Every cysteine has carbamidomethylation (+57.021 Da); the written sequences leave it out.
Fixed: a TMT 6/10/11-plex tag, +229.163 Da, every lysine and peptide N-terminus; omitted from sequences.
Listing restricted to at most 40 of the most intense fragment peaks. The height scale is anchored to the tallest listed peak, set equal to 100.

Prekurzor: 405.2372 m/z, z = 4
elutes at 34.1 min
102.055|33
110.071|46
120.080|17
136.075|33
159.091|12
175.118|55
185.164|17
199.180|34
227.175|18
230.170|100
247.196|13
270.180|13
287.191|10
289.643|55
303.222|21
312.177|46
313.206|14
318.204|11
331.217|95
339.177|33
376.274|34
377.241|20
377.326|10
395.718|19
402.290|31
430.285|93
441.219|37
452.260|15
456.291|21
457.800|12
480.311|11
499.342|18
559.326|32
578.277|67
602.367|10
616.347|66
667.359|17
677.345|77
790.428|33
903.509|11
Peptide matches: {"TVEGVLIVHEHR": "secure, 99%"}
Modified residues: only the fixed ones; Formula: C69[13C]4H121N20[15N]O20; Theoretical neutral mass: 1616.9201 Da; Order not shown by the fragments: none
What each peak is: 230.170 is tag ion | 331.217 is b1 | 430.285 is b2 | 677.345 is y5 | 578.277 is y4 | 616.347 is b4 | 175.118 is y1 | 289.643 is y4++ | 110.071 is immonium H | 312.177 is y2 | 441.219 is y3 | 199.180 is int(LI-CO) | 339.177 is y5++ | 790.428 is y6 | 102.055 is immonium E | 559.326 is b3 | 402.290 is a2 | 303.222 is a1 | 395.718 is y6++ | 227.175 is int(LI) | 452.260 is y7++ | 270.180 is int(GVL) | 903.509 is y7

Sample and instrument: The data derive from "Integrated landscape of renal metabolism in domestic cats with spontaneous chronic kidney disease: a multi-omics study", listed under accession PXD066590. Sample origin: Felis catus. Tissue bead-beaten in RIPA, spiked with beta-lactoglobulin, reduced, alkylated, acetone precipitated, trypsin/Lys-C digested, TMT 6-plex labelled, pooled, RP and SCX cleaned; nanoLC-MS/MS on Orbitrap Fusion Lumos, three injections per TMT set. The sample: material: kidney cortex. Digestion was done with trypsin. These spectra were measured on Orbitrap Fusion Lumos.